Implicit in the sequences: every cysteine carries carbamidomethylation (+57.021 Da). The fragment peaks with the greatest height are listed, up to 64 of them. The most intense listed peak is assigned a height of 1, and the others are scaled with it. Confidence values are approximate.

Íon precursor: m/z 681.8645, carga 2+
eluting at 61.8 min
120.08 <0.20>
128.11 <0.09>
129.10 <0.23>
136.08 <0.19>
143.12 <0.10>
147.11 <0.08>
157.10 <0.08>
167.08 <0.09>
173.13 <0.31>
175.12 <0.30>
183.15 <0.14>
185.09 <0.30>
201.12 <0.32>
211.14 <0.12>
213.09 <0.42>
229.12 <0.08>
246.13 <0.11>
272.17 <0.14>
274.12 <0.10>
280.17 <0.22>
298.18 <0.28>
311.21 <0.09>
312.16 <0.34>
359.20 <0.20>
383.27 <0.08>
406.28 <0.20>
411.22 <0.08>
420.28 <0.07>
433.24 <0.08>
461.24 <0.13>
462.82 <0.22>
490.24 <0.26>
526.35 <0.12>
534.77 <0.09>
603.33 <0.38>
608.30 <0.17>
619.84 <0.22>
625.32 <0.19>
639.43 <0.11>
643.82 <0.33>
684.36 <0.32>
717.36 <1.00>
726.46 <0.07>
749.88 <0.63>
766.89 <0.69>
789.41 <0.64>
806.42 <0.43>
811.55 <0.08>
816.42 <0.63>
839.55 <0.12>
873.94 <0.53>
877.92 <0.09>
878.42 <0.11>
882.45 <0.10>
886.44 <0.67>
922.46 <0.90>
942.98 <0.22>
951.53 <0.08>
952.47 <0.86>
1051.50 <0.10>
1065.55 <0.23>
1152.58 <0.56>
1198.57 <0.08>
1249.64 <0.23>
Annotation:
- 175.12: y1 +R
- 359.20: y3 +PS
- 490.24: y4 +M
- 603.33: y5 +L
- 789.41: y6 +W
- 952.47: y7 +Y
- 1065.55: y8 +I
- 1152.58: y9 +S
- 1249.64: y10 +P
- 625.32: y10(2+)
- 211.14: b2 +IP
- 298.18: b3 +S
- 280.17: b3-H2O
- 183.15: a2
- 461.24: int PSIY
- 136.08: imm. Y
Interpretation: IPSIYWLMPSR
Estimated probability: 0.99
Lower-ranked matches: none close
Monoisotopic mass: 1361.7166 Da; Mass error: -1.6 ppm; Matched intensity: 30%; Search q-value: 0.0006; Precursor neutral mass: 1361.714 Da; Specificity: one end was not made by the enzyme; Residues whose order the peaks leave open: P9-S10

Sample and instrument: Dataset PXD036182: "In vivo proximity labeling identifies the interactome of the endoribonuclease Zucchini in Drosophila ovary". Origin (species): Drosophila melanogaster. Sample details: material: ovary; genotype: transgenic Zucchini-TurboID; treatment: bait: Zucchini-TurboID; extract: streptavidin-enriched biotinylated peptides. Proteolysis was carried out with trypsin. Note that the data were acquired on Orbitrap Eclipse with HCD fragmentation.